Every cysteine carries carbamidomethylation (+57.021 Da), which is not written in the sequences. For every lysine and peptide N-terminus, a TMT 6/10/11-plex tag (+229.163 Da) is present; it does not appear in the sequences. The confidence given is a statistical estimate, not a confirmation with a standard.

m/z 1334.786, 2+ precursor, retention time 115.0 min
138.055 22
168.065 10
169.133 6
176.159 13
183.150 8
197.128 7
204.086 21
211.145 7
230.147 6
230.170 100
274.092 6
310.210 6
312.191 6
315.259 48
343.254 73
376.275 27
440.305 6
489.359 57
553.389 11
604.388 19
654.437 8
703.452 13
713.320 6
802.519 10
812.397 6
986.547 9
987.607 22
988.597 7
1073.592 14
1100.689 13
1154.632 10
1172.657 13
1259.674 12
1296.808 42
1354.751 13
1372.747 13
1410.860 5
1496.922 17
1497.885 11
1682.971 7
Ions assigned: y1 +K (376.275) | y2 +L (489.359) | y3 +D (604.388) | y4 +V (703.452) | y5 +V (802.519) | y7 +GQ (987.607) | y8 +I (1100.689) | y10 +PV (1296.808) | y12 +SL (1496.922) | b1 +I (343.254) | b2 +P (440.305) | b3 +I (553.389) | b4 +T (654.437) | b7 +CTA (986.547) | b8 +S (1073.592) | b9 +V (1172.657) | b10 +S (1259.674) | b11 +L (1372.747) | b9-18 (1154.632) | b11-18 (1354.751) | a1 (315.259) | int. PV-28 (169.133) | int. PI-28 (183.150) | int. PV (197.128) | int. PI (211.145) | int. LPV (310.210) | int. PIT (312.191) | cleaved tag (230.170)
Peptide matches: {"IPITCTASVSLPVIGQVVDLK": 0.99}
PTMs: only the fixed ones | Chemical formula: C115[13C]8H212N26[15N]2O34S | Explained intensity: 83% | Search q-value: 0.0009 | Precursor neutral mass: 2667.557 Da | Stretches of unproven order: C5-A7, P12-V13, G15-Q16

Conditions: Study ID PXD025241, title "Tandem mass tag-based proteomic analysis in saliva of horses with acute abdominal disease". Derived from Equus caballus. The sample: material: saliva; mixed conditions: acute abdominal disease and healthy horses with pooled internal standard. Digestion of the proteins employed trypsin. Acquisition was done on Q Exactive Plus.